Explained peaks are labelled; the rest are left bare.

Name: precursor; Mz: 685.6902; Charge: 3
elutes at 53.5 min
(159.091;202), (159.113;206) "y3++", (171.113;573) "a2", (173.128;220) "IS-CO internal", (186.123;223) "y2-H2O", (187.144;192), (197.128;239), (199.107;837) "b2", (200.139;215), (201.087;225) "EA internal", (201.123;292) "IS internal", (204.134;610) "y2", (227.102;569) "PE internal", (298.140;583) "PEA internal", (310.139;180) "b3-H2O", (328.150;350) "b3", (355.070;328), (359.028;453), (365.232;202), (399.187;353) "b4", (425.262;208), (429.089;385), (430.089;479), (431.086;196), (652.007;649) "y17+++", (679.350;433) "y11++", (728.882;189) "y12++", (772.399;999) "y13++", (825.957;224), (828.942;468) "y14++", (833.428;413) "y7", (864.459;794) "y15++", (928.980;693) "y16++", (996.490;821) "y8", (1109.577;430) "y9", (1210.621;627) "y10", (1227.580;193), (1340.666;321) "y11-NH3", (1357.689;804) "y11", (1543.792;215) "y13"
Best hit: TPEAISVFTLYC[Carbamidomethyl]REALGK
Conf.: 99%
Modified residues: carbamidomethylation on C12 | Chemical formula: C92H147N23O28S | Theoretical neutral mass: 2054.0507 Da | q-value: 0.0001 | Stretches of unproven order: C12-A15, G17-K18

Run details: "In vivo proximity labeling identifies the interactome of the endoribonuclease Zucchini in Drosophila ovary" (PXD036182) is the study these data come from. Material from Drosophila melanogaster was analysed. Conditions of this sample: material: ovary; genotype: transgenic Zucchini-TurboID; treatment: bait: Zucchini-TurboID; extract: streptavidin-enriched biotinylated peptides. For digestion, trypsin was used. How were the spectra acquired? On Orbitrap Eclipse, using HCD.